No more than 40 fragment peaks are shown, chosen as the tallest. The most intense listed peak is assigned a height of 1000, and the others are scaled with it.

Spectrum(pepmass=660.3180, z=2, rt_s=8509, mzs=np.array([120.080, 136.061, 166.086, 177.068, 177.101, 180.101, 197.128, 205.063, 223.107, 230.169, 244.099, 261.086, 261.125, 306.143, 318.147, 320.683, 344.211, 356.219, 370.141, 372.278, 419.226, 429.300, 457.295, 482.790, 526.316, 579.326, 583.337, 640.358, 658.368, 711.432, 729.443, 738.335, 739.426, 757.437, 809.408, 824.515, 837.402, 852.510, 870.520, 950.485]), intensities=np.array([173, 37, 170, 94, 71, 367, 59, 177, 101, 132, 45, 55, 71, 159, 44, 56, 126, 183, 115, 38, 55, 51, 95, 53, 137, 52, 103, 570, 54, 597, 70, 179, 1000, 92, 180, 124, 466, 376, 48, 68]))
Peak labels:
b6-98	739.426
b5-98	640.358
b6	837.402
b7-98	852.510
a6	809.408
b5	738.335
int M(ox)G	205.063
immonium F	120.080
y1	166.086
y3-64	306.143
b3-98	526.316
cleaved tag	230.169
b1	344.211
y3	370.141
b4-98	583.337
y2	223.107
b2	457.295
int M(ox)G-28	177.068
int LM(ox)	261.125
b7	950.485
y4-64	419.226
a2	429.300
int LM(ox)G	318.147
ID: (tmt)-NLS(ph)GGVLM(ox)GF
Chance of being right: 99%
PTMs: a TMT 6/10/11-plex tag on the N-terminus, phosphorylation on S3 and oxidation on M8; Molecular formula: C52[13C]4H92N12[15N]O19PS; Precursor mass error: +1.5 ppm; Intensity explained: 70%; Backbone bonds with an ion: 7 of 9; Protein match: C-myc promoter-binding protein (DENND4A, Q7Z401); Protein's organism: Homo sapiens; Measured neutral mass: 1318.621 Da

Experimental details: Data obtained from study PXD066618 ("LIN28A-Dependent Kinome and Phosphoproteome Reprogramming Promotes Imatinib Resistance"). Source species: Homo sapiens. The sample: material: cells; medium: IMDM with GlutaMAX and 10% fetal bovine serum; extract: pSer/pThr phosphopeptides (Ti4+-IMAC). Cleavage enzyme: trypsin. Precursors were fragmented using HCD; instrument: Q Exactive Plus.